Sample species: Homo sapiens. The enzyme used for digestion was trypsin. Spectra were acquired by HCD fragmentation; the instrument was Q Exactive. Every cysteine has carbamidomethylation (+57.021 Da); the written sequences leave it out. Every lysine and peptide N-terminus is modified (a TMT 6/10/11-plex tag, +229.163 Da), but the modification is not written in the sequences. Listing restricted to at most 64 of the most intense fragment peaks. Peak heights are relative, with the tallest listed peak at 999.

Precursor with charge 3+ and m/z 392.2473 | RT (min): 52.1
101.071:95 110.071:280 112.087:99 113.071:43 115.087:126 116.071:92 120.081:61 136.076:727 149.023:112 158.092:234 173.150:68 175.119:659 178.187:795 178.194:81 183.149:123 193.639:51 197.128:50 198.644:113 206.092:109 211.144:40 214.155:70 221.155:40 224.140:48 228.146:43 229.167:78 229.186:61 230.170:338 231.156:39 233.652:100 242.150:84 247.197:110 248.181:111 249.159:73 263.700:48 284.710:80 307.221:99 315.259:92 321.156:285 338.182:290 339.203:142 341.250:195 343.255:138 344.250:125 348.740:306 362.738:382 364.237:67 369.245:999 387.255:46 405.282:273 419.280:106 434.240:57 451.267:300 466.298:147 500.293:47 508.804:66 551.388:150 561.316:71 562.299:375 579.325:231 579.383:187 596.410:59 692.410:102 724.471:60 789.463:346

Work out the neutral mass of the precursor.
The value is 1173.720 Da, the product of (m/z − 1.00728) and 3.

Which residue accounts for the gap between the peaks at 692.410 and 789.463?
The gap amounts to 97.053; the matching residue is proline (P) at residue mass 97.053.

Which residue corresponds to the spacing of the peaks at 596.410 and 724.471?
For a gap of 128.061, the match is glutamine (Q), with residue mass 128.059.

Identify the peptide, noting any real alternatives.
RPLQLYR
Certainty: 0.99

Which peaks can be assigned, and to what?
imm Q (101.071) | imm R-NH3 (112.087) | imm Y (136.076) | y1-NH3 (158.092) | y1 (175.119) | PL-CO internal (183.149) | b1^2 (193.639) | PL internal (211.144) | LQ-CO internal (214.155) | cleaved tag (230.170) | b2-NH3^2 (233.652) | LQ internal (242.150) | y2-NH3 (321.156) | y2 (338.182) | PLQ internal (339.203) | b4^2 (362.738) | b5^2 (419.280) | y3-NH3 (434.240) | y3 (451.267) | b2-NH3 (466.298) | y4-H2O (561.316) | y4-NH3 (562.299) | y4 (579.325) | b3-NH3 (579.383) | b3 (596.410) | y5 (692.410) | b4 (724.471) | y6 (789.463)

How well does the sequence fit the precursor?
The error is +1.3 ppm, given a calculated m/z of 392.2468.

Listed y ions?
y1, y2, y3, y4, y5 and y6.

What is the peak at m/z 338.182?
Peak m/z 338.182 -> y2: the last 2 residues (YR), charge 1+.